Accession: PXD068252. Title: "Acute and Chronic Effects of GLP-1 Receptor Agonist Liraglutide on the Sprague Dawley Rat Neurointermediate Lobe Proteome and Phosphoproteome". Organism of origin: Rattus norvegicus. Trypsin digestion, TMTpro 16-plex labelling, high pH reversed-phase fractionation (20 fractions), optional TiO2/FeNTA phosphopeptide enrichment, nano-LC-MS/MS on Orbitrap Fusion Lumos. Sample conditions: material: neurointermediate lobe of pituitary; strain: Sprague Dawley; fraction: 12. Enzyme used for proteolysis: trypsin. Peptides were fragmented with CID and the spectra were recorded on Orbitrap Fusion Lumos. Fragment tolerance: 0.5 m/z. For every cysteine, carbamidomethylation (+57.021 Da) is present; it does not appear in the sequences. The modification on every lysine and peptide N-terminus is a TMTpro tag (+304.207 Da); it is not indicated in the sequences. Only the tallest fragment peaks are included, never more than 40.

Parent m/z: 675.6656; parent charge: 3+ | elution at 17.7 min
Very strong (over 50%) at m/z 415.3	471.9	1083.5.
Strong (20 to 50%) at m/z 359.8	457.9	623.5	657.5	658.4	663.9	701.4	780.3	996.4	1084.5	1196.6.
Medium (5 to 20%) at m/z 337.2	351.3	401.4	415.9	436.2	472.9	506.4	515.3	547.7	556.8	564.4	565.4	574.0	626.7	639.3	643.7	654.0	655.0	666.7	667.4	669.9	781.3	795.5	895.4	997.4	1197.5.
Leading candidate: TGTHQISTDSQESSSR
Match confidence: 99%
Modifications: only the fixed ones
Formula: C74[13C]7H134N24[15N]2O34
Monoisotopic mass: 2023.9731 Da
Intensity explained: 63%
Bonds covered: 8 of 15
Order not shown by the fragments: T1-T3, S10-E12, S13-R16
Peaks accounted for: 351.3 [b4 2+], 415.3 [b5 2+], 436.2 [y4], 471.9 [b6 2+], 515.3 [b7 2+], 556.8 [b8-H2O 2+], 564.4 [b3], 623.5 [b9 2+], 654.0 [y12-H2O 2+], 669.9 [precursor-H2O 3+], 701.4 [b4], 780.3 [y7], 781.3 [y7 M+1], 795.5 [b12 2+], 895.4 [y8], 996.4 [y9], 997.4 [y9 M+1], 1083.5 [y10], 1084.5 [y10 M+1], 1196.6 [y11], 1197.5 [y11 M+1]